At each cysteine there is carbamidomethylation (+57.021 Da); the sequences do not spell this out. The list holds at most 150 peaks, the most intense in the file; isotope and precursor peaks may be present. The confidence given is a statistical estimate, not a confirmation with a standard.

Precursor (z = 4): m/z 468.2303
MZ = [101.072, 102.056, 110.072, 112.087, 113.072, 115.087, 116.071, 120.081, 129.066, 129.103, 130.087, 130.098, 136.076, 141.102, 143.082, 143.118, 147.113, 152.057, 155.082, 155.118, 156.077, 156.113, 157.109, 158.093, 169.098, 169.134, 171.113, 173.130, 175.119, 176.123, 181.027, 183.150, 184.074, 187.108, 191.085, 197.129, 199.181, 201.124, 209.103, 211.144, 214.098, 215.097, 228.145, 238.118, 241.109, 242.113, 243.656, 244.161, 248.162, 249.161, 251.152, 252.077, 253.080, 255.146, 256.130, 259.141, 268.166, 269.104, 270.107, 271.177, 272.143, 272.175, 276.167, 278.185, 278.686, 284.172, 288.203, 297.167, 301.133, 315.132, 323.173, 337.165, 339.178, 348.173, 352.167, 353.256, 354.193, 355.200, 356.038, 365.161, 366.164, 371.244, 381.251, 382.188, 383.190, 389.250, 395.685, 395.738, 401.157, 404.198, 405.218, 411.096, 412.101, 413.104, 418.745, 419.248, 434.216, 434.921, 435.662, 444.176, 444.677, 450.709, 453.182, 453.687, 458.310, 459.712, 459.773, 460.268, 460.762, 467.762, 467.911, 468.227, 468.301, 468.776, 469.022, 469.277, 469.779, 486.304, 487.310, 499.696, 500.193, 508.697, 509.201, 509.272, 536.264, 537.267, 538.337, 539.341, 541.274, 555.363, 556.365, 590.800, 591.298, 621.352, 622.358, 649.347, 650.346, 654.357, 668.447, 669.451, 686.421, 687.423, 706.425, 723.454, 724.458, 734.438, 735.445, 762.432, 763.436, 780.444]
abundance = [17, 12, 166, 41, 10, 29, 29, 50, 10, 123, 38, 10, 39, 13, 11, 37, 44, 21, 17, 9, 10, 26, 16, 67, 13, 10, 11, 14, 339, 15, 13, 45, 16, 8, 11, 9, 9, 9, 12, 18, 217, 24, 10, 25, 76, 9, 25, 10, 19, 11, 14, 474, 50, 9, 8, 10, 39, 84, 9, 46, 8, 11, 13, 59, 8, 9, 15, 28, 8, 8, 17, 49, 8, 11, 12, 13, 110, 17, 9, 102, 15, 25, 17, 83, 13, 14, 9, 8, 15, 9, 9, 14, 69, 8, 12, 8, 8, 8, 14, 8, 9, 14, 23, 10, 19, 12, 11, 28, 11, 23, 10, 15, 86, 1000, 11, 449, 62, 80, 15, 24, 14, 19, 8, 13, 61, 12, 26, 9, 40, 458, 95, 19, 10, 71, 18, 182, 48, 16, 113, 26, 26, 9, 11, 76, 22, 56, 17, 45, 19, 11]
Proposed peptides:
* RAS[Phospho]PHGDSQPASIPITR	almost certain, 98%
Theoretical neutral mass: 1868.8894 Da
Explained intensity: 16%
Cleavages seen: 10 of 16
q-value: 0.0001
Measured neutral mass: 1868.892 Da
Interpreted peaks: 175.119: y1 +R | 276.167: y2 +T | 389.250: y3 +I | 486.304: y4 +P | 243.656: y4^2+ | 686.421: y6 +SI | 228.145: b2 +RA | 315.132: b5^2+ +S[Phospho]PH | 401.157: b7^2+ +GD | 444.677: b8^2+ +S | 508.697: b9^2+ +Q | 157.109: y1-18 | 158.093: y1-17 | 259.141: y2-17 | 371.244: y3-18 | 297.167: b3-98 | 352.167: b7-98^2+ | 395.685: b8-98^2+ | 435.662: b8-18^2+ | 459.712: b9-98^2+ | 499.696: b9-18^2+ | 468.227: prec^4+ | 101.072: imm(Q) | 110.072: imm(H) | 112.087: imm(R-17) | 176.123: y1 M+1 | 487.310: y4 M+1 | 500.193: b9-18^2+ M+1 | 509.201: b9^2+ M+1 | 687.423: y6 M+1

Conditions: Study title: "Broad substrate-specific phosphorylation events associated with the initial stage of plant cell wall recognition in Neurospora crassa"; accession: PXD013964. Taxonomy: Neurospora crassa. Digestion protease: trypsin. MS used: Q Exactive.